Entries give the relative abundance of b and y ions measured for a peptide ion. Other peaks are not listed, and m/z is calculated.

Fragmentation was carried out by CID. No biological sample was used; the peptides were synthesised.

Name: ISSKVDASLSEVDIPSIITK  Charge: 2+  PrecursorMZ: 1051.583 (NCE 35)
361.2445 / 8 = y3
416.2504 / 3 = b4
474.3286 / 2 = y4
515.3188 / 10 = b5
559.2904 / 1 = b11++
561.3607 / 2 = y5
601.3373 / 1 = y11++
608.8246 / 1 = b12++
630.3457 / 15 = b6
658.4134 / 100 = y6
666.3381 / 2 = b13++
701.3828 / 17 = b7
701.3954 / 17 = y13++
771.4065 / 55 = b15++
771.4974 / 55 = y7
788.4149 / 10 = b8
794.4274 / 1 = y15++
814.9225 / 4 = b16++
871.4645 / 2 = b17++
886.5244 / 32 = y8
901.4989 / 26 = b9
908.0091 / 4 = y17++
951.5251 / 16 = y18++
978.5304 / 2 = b19++
985.5928 / 29 = y9
988.5309 / 12 = b10
995.0411 / 3 = y19++
1114.6354 / 20 = y10
1117.5735 / 15 = b11
1201.6675 / 59 = y11
1216.6420 / 24 = b12
1314.7515 / 25 = y12
1331.6689 / 44 = b13
1401.7836 / 35 = y13
1444.7529 / 77 = b14
1472.8207 / 25 = y14
1541.8058 / 2 = b15
1587.8475 / 28 = y15
1628.8378 / 2 = b16
1686.9160 / 14 = y16
1741.9219 / 10 = b17
1815.0110 / 1 = y17
1855.0059 / 9 = b18
1902.0430 / 1 = y18
1956.0536 / 1 = b19

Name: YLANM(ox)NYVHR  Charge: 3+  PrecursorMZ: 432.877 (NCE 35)
156.5926 / 1 = y2++
175.1190 / 9 = y1
206.1268 / 1 = y3++
277.1547 / 86 = b2
287.6584 / 3 = y4++
312.1779 / 17 = y2
344.6799 / 3 = y5++
348.1918 / 10 = b3
411.2463 / 46 = y3
418.1976 / 12 = y6++
462.2347 / 3 = b4
475.2191 / 30 = y7++
561.7555 / 4 = b9++
567.2797 / 100 = y9++
574.3096 / 5 = y4
609.2701 / 3 = b5
688.3525 / 3 = y5
723.3130 / 8 = b6
835.3879 / 1 = y6
886.3763 / 3 = b7
949.4308 / 1 = y7
985.4448 / 1 = b8

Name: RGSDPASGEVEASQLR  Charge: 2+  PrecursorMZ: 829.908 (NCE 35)
288.2030 / 1 = y2
301.1619 / 2 = b3
416.1888 / 56 = b4
416.2616 / 56 = y3
429.1910 / 1 = b9++
466.2458 / 1 = y8++
478.7253 / 1 = b10++
503.2936 / 1 = y4
513.2416 / 1 = b5
538.2725 / 1 = y10++
543.2465 / 1 = b11++
573.7911 / 1 = y11++
574.3307 / 9 = y5
578.7651 / 1 = b12++
584.2787 / 1 = b6
622.2811 / 1 = b13++
622.3175 / 1 = y12++
671.3107 / 1 = b7
686.3104 / 1 = b14++
703.3734 / 1 = y6
723.3470 / 1 = y14++
728.3322 / 1 = b8
802.4418 / 6 = y7
857.3748 / 3 = b9
931.4843 / 1 = y8
956.4432 / 1 = b10
988.5058 / 2 = y9
1075.5378 / 1 = y10
1085.4858 / 7 = b11
1146.5750 / 1 = y11
1156.5229 / 1 = b12
1243.5549 / 100 = b13
1243.6277 / 100 = y12
1358.6547 / 1 = y13
1371.6135 / 1 = b14
1445.6866 / 1 = y14
1484.6976 / 2 = b15
1502.7081 / 1 = y15

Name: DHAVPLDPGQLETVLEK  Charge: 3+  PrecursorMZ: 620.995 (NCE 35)
195.1234 / 1 = y3++
212.1030 / 1 = b4++
244.6576 / 1 = y4++
253.0931 / 1 = b2
276.1554 / 3 = y2
295.1814 / 1 = y5++
317.1714 / 1 = b6++
324.1302 / 4 = b3
359.7027 / 1 = y6++
374.6848 / 3 = b7++
389.2395 / 8 = y3
416.2448 / 5 = y7++
423.1987 / 24 = b4
423.2112 / 24 = b8++
451.7220 / 4 = b9++
480.2740 / 5 = y8++
488.3079 / 6 = y4
508.7848 / 2 = y9++
515.7513 / 23 = b10++
520.2514 / 1 = b5
557.3112 / 100 = y10++
572.2933 / 53 = b11++
589.3555 / 13 = y5
614.8246 / 2 = y11++
633.3355 / 5 = b6
671.3666 / 1 = y12++
687.3384 / 11 = b13++
718.3981 / 34 = y6
719.8930 / 20 = y13++
736.8726 / 10 = b14++
748.3624 / 81 = b7
769.4272 / 1 = y14++
793.4147 / 12 = b15++
804.9458 / 1 = y15++
831.4822 / 29 = y7
845.4152 / 1 = b8
857.9360 / 18 = b16++
873.4753 / 1 = y16++
902.4366 / 3 = b9
959.5408 / 4 = y8
1016.5623 / 2 = y9
1030.4952 / 6 = b10
1113.6150 / 3 = y10
1228.6420 / 1 = y11
1438.7788 / 1 = y13
1472.7380 / 1 = b14

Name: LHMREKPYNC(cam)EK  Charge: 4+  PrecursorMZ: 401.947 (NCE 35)
147.1128 / 5 = y1
180.1021 / 1 = b4+++
223.1163 / 4 = b5+++
251.1503 / 23 = b2
269.6496 / 1 = b4++
275.6181 / 1 = y4++
276.1554 / 1 = y2
298.1656 / 1 = b7+++
313.4849 / 1 = y7+++
334.1709 / 1 = b5++
352.5200 / 2 = b8+++
356.4991 / 1 = y8+++
382.1907 / 4 = b3
390.5343 / 7 = b9+++
405.6762 / 3 = y6++
408.5328 / 2 = y9+++
436.1860 / 13 = y3
443.8779 / 5 = b10+++
446.7447 / 6 = b7++
452.2129 / 100 = y10+++
469.7237 / 2 = y7++
486.8921 / 16 = b11+++
528.2764 / 9 = b8++
534.2449 / 1 = y8++
538.2919 / 2 = b4
550.2290 / 8 = y4
585.2979 / 4 = b9++
612.2955 / 1 = y9++
665.3132 / 4 = b10++
667.3344 / 1 = b5
677.8157 / 3 = y10++
713.2923 / 1 = y5
729.8345 / 1 = b11++
795.4294 / 1 = b6
810.3451 / 2 = y6
892.4822 / 1 = b7
938.4400 / 1 = y7
1067.4827 / 1 = y8

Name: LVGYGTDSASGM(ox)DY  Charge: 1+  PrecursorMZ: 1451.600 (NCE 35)
433.2445 / 1 = b4
444.1435 / 1 = y3
490.2660 / 1 = b5
501.1650 / 2 = y4
588.1970 / 6 = y5
591.3137 / 1 = b6
659.2341 / 5 = y6
706.3406 / 7 = b7
746.2662 / 13 = y7
793.3727 / 4 = b8
861.2931 / 7 = y8
864.4098 / 11 = b9
951.4418 / 6 = b10
962.3408 / 5 = y9
1008.4633 / 3 = b11
1019.3622 / 25 = y10
1155.4987 / 9 = b12
1182.4255 / 13 = y11
1239.4470 / 100 = y12
1270.5256 / 33 = b13
1338.5154 / 3 = y13

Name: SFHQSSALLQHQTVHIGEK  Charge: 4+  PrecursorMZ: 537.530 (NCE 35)
195.1115 / 2 = y5+++
228.1343 / 8 = y6+++
235.1077 / 9 = b2
261.8168 / 7 = y7+++
276.1554 / 8 = y2
292.1635 / 14 = y5++
294.1323 / 7 = b5++
333.1768 / 19 = y3
350.1893 / 13 = y9+++
372.1666 / 28 = b3
373.1668 / 12 = b7++
392.2216 / 12 = y7++
392.8755 / 12 = y10+++
412.8755 / 6 = b11+++
429.7089 / 11 = b8++
430.5702 / 44 = y11+++
446.2609 / 26 = y4
455.5617 / 7 = b12+++
456.2509 / 25 = y8++
468.2649 / 32 = y12+++
489.2443 / 14 = b13+++
491.9439 / 25 = y13+++
500.2252 / 35 = b4
520.9546 / 36 = y14+++
522.2671 / 14 = b14+++
550.2802 / 10 = b10++
567.9534 / 40 = b15+++
583.3198 / 34 = y5
587.2573 / 33 = b5
588.8096 / 28 = y10++
592.6515 / 6 = y16+++
618.8096 / 24 = b11++
638.3378 / 75 = y17+++
645.3517 / 100 = y11++
667.6694 / 93 = b18+++
682.3882 / 15 = y6
687.3606 / 3 = y18+++
701.8937 / 41 = y12++
733.3628 / 32 = b13++
737.4122 / 45 = y13++
745.3264 / 36 = b7
780.9283 / 6 = y14++
782.8970 / 31 = b14++
824.4443 / 7 = y15++
851.4265 / 8 = b15++
858.4105 / 38 = b8
888.4736 / 7 = y16++
907.9684 / 3 = b16++
911.4945 / 10 = y8
936.4792 / 1 = b17++
971.4945 / 9 = b9
1048.5535 / 1 = y9
1099.5531 / 4 = b10

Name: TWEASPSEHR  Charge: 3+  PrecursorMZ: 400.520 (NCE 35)
156.5926 / 1 = y2++
175.1190 / 1 = y1
221.1139 / 1 = y3++
264.6299 / 1 = y4++
288.1343 / 40 = b2
312.1779 / 2 = y2
313.1562 / 9 = y5++
356.6723 / 7 = y6++
392.1908 / 15 = y7++
417.1768 / 3 = b3
441.2205 / 1 = y3
456.7121 / 100 = y8++
488.2140 / 1 = b4
528.2525 / 2 = y4
549.7518 / 9 = y9++
575.2460 / 1 = b5
625.3052 / 4 = y5
672.2988 / 1 = b6
712.3373 / 1 = y6
759.3308 / 1 = b7
783.3744 / 1 = y7
888.3734 / 1 = b8

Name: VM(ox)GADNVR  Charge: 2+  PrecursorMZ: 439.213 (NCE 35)
175.1190 / 4 = y1
247.1111 / 16 = b2
252.1323 / 1 = y4++
274.1874 / 1 = y2
304.1326 / 3 = b3
316.1616 / 1 = y6++
375.1697 / 3 = b4
388.2303 / 5 = y3
389.6793 / 43 = y7++
490.1966 / 3 = b5
503.2572 / 8 = y4
574.2944 / 4 = y5
604.2396 / 1 = b6
631.3158 / 100 = y6
703.3079 / 2 = b7
778.3512 / 4 = y7

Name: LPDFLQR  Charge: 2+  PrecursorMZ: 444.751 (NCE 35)
175.1190 / 1 = y1
211.1441 / 4 = b2
282.1686 / 1 = y4++
303.1775 / 3 = y2
326.1711 / 3 = b3
339.6821 / 1 = y5++
388.2085 / 100 = y6++
416.2616 / 7 = y3
473.2395 / 2 = b4
563.3300 / 7 = y4
586.3235 / 1 = b5
678.3569 / 23 = y5
714.3821 / 1 = b6
775.4097 / 13 = y6